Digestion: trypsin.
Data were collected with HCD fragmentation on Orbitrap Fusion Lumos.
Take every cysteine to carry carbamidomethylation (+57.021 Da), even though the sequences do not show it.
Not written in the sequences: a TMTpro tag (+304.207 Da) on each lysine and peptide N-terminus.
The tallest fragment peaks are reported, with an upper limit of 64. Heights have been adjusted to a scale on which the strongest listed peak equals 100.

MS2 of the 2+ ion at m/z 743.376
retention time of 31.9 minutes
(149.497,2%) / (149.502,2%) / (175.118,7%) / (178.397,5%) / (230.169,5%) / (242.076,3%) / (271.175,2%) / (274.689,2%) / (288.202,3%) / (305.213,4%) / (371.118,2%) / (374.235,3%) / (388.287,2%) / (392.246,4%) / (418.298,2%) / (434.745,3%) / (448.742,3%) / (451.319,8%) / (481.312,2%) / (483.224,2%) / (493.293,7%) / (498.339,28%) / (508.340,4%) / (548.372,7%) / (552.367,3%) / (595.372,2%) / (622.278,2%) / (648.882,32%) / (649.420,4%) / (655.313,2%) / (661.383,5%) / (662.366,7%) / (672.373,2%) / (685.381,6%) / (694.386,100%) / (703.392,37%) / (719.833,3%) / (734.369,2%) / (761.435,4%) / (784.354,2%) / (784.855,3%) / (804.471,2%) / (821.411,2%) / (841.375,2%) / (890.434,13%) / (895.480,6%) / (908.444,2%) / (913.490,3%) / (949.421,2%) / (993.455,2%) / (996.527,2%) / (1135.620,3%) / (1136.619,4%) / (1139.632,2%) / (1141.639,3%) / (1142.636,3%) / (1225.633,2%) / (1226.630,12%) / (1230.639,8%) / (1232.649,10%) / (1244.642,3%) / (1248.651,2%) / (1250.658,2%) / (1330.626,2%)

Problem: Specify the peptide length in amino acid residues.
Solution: Residues: 10.

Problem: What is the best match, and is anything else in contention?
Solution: STPACS[+79.9663]PILR
Certainty: almost certain

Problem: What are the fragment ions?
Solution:
m/z 175.118: y1
m/z 271.175: y2-NH3
m/z 288.202: y2
m/z 305.213: whole tag
m/z 392.246: b1
m/z 481.312: y4-NH3
m/z 493.293: b2
m/z 498.339: y4
m/z 661.383: b4
m/z 694.386: parent-H3PO4^2
m/z 734.369: parent-H2O^2
m/z 821.411: b5
m/z 890.434: b6-H3PO4
m/z 895.480: y8-H3PO4
m/z 993.455: y8
m/z 996.527: y9-H3PO4

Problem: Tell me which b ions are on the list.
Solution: b1, b2, b4 and b5.

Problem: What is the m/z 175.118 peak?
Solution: At m/z 175.118 the ion is y1, which denotes the last residue (R), charge 1+.

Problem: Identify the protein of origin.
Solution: Protein Aster-B (GRAMD1B, Q3KR37), residues 16 to 25.